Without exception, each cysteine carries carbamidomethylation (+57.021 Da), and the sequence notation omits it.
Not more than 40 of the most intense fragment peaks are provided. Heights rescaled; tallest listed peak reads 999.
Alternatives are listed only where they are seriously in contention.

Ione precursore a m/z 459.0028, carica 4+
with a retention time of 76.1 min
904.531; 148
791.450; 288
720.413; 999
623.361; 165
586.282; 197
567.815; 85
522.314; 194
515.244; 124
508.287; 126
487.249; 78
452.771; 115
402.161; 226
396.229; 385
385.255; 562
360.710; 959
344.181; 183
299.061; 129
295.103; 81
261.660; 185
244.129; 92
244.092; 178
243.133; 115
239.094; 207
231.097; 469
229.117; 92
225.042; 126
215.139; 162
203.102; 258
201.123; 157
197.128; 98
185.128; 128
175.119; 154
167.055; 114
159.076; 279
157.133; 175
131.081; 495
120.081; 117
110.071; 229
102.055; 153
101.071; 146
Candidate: SAQDIALTELAPTHPIR
Reliability: 99%
Other candidates: n/a
Elemental formula: C80H133N23O26
Theoretical neutral mass: 1831.9792 Da
Precursor error: +1.6 ppm
Explained intensity: 91%
Backbone bonds with an ion: 12 of 16
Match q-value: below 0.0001
Source protein: 14-3-3 domain-containing protein (AXG93_1130s1190, A0A176VJA6)
Location: 160-176
Taxon: Marchantia polymorpha
Observed mass: 1831.982 Da
Marked peaks:
101.071  imm. Q
102.055  imm. E
110.071  imm. H
131.081  a_2
157.133  internal IA-CO
159.076  b_2
175.119  y_1
185.128  internal IA
197.128  internal LT-H2O
201.123  internal DI-CO
203.102  internal TE-CO
215.139  internal LT
229.117  internal DI
231.097  internal TE
243.133  internal EL
244.092  internal QD
261.660  y_4++
344.181  internal LTE
360.710  y_6++
385.255  y_3
396.229  y_7++
402.161  b_4
452.771  y_8++
487.249  a_5
508.287  y_9-H2O++
515.244  b_5
522.314  y_4
567.815  y_10++
586.282  b_6
623.361  y_5
720.413  y_6
791.450  y_7
904.531  y_8

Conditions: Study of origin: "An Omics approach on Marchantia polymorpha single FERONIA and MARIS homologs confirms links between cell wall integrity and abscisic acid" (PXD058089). Species of origin: Marchantia polymorpha. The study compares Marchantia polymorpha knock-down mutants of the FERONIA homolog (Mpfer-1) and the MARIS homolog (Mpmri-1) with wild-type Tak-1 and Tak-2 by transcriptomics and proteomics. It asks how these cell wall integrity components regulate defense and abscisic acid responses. Sample conditions: run type: fraction series; material: thallus with rhizoids; pooled conditions: Tak-1, Tak-2, Mpfer-1, Mpmri-1; extract: strong cation exchange fractionation; fraction: SCX fraction 8. Peptides were produced with trypsin as the protease. Instrument and fragmentation method: Q Exactive Plus, HCD.